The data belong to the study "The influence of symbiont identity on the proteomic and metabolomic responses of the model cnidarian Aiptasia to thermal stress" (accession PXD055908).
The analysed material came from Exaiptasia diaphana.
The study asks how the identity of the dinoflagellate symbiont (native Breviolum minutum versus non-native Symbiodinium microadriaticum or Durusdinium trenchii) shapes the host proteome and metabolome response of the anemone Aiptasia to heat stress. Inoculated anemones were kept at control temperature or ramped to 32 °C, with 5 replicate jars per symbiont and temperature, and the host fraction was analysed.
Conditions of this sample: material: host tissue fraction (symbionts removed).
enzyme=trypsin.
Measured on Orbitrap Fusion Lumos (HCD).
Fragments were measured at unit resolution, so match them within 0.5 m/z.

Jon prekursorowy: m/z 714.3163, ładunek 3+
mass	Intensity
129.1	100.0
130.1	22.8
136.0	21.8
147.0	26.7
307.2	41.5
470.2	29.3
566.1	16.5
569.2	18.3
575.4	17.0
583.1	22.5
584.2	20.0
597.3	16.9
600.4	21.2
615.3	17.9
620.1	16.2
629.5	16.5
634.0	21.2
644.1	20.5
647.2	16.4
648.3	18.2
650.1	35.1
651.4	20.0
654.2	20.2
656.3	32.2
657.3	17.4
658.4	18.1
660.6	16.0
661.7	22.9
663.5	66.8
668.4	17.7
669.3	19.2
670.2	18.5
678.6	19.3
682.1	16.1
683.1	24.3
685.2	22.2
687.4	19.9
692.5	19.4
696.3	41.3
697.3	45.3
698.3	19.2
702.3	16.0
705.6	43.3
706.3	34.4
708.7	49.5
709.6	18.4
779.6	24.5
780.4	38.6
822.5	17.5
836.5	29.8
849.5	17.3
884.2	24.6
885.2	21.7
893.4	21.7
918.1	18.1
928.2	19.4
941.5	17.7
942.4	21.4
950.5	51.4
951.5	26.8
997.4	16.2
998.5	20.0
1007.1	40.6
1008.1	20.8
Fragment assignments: 147.0: y_1, 307.2: y_2, 470.2: y_3, 583.1: y_4, 884.2: y_6, 668.4: y_10++, 849.5: y_13++, 950.5: y_15++, 1007.1: y_16++, 629.5: b_11++, 779.6: b_13++, 836.5: b_14++, 918.1: b_15++, 129.1: y_1-H2O, 708.7: precursor-H2O+++, 136.0: Y immonium
Candidate: KLDSTTC(cam)ANHEDE(cam)IYC(cam)K, 0.30 or KLDSTTC(cam)ANHED(cam)EIYC(cam)K, 0.30 or KLDSTTC(cam)ANH(cam)EDEIYC(cam)K, 0.10
Precursor neutral mass: 2139.927 Da